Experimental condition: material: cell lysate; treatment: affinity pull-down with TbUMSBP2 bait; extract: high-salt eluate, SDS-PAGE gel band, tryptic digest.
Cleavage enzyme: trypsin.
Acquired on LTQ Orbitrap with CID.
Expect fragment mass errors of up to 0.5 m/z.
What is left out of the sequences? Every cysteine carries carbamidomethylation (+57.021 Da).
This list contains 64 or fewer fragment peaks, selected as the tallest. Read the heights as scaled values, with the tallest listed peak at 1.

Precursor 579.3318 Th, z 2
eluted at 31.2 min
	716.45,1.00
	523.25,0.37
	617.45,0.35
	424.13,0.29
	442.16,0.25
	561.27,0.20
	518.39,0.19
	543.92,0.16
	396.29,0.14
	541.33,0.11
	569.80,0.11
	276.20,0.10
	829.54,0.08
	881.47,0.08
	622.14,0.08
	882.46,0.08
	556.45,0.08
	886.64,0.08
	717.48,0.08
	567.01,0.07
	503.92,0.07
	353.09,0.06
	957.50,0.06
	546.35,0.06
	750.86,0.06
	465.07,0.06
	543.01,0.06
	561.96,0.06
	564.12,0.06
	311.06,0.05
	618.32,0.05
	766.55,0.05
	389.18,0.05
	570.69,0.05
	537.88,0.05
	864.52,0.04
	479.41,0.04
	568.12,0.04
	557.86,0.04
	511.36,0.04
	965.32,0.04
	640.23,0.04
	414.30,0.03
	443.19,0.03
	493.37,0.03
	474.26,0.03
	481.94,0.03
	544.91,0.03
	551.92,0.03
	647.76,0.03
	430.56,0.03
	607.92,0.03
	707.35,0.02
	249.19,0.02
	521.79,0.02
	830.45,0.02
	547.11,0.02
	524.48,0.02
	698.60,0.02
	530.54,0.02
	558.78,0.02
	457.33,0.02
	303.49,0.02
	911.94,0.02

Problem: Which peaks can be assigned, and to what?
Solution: {"y2 +TR": 276.20, "y3 +L": 389.18, "y4 +E": 518.39, "y5 +V": 617.45, "y6 +V": 716.45, "y7 +I": 829.54, "y8 +G": 886.64, "b5": 442.16, "b6 +V": 541.33, "b4-H2O": 311.06, "b5-H2O": 424.13, "b6-H2O": 523.25, "b9-H2O": 864.52, "b5 M+1": 443.19, "y5 M+1": 618.32, "y6 M+1": 717.48, "y7 M+1": 830.45}

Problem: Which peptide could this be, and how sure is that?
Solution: {"EAAGIVVELTR": "99%"}